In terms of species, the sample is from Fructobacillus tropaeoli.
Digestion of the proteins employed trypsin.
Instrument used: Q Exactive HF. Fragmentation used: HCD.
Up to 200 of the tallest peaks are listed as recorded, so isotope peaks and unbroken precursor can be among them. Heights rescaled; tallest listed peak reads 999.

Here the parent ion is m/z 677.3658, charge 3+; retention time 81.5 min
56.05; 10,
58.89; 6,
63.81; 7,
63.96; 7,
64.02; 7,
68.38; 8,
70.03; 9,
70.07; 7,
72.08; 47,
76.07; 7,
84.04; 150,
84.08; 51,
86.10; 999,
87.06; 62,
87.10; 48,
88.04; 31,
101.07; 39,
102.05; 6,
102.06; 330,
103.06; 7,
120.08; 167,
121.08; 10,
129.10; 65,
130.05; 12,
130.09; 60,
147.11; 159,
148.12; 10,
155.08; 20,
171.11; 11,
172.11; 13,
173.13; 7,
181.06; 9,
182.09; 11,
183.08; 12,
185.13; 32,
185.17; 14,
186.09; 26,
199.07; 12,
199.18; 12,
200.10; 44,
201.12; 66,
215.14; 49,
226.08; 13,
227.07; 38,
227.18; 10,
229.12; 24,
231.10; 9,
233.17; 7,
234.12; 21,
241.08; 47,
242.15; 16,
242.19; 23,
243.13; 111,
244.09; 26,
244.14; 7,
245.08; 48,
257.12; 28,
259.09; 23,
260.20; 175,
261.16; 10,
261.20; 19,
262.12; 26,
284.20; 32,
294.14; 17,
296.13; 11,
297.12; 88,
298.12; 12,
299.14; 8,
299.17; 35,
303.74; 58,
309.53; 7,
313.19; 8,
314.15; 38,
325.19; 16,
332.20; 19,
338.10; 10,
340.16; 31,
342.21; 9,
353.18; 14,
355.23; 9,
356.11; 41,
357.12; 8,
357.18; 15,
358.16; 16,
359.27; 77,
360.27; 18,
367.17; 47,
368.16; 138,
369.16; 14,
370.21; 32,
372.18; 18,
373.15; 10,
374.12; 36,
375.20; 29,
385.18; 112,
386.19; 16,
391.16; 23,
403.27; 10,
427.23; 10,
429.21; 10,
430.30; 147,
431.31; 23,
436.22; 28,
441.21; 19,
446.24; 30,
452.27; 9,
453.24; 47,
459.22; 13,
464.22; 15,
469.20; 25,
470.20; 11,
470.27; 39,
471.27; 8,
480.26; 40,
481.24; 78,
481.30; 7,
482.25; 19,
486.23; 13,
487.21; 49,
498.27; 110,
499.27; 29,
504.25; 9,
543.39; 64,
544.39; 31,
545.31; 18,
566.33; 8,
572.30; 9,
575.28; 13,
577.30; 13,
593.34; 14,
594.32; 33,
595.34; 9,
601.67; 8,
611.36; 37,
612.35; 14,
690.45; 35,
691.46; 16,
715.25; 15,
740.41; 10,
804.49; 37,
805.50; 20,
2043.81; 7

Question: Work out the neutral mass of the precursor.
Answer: The value is 2029.076 Da, the product of (m/z − 1.00728) and 3.

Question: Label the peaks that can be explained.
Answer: 147.11: y_1 +K, 260.20: y_2 +L, 359.27: y_3 +V, 430.30: y_4 +A, 543.39: y_5 +I, 690.45: y_6 +F, 804.49: y_7 +N, 200.10: b_2 +QA, 314.15: b_3 +N, 385.18: b_4 +A, 498.27: b_5 +I, 129.10: y_1-H2O, 130.09: y_1-NH3, 242.19: y_2-H2O, 182.09: b_2-H2O, 183.08: b_2-NH3, 296.13: b_3-H2O, 297.12: b_3-NH3, 367.17: b_4-H2O, 368.16: b_4-NH3, 480.26: b_5-H2O, 481.24: b_5-NH3, 593.34: b_6-H2O, 594.32: b_6-NH3, 101.07: a_1, 172.11: a_2, 470.27: a_5, 171.11: int(AV), 185.13: int(AI), 186.09: int(AN), 199.18: int(IL-CO), 201.12: int(DL-CO), 215.14: int(LE-CO), 226.08: int(EN-H2O), 227.07: int(ED-H2O), 227.18: int(IL), 229.12: int(DL), 231.10: int(EE-CO), 233.17: int(FI-CO), 234.12: int(NF-CO), 241.08: int(EE-H2O), 243.13: int(LE), 244.09: int(EN), 245.08: int(ED), 257.12: int(ANA), 259.09: int(EE), 261.16: int(FI), 262.12: int(NF), 284.20: int(IAV), 299.17: int(NAI), 332.20: int(FIA), 356.11: int(EED-H2O), 358.16: int(EDL), 370.21: int(ANAI), 372.18: int(LEE), 373.15: int(ENF-H2O), 374.12: int(EED), 375.20: int(NFI), 391.16: int(ENF), 446.24: int(NFIA), 487.21: int(LEED), 504.25: int(LENF), 72.08: imm V, 84.04: imm E-H2O, 84.08: imm K-NH3, 86.10: imm L/I, 87.06: imm N, 88.04: imm D, 102.06: imm E, 120.08: imm F, 87.10: imm L/I isotope, 103.06: imm E isotope, 121.08: imm F isotope, 148.12: y_1 isotope, 244.14: int(LE) isotope, 261.20: y_2 isotope, 298.12: b_3-NH3 isotope, 360.27: y_3 isotope, 369.16: b_4-NH3 isotope, 386.19: b_4 isotope, 431.31: y_4 isotope, 471.27: a_5 isotope, 482.25: b_5-NH3 isotope, 499.27: b_5 isotope, 544.39: y_5 isotope, 805.50: y_7 isotope

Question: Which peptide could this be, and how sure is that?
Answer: QANAILEEDLENFIAVLK
Confidence: 0.99

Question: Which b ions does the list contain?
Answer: b2, b3, b4 and b5.

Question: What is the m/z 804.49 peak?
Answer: m/z 804.49 = y_7; the last 7 residues (NFIAVLK), charge 1+.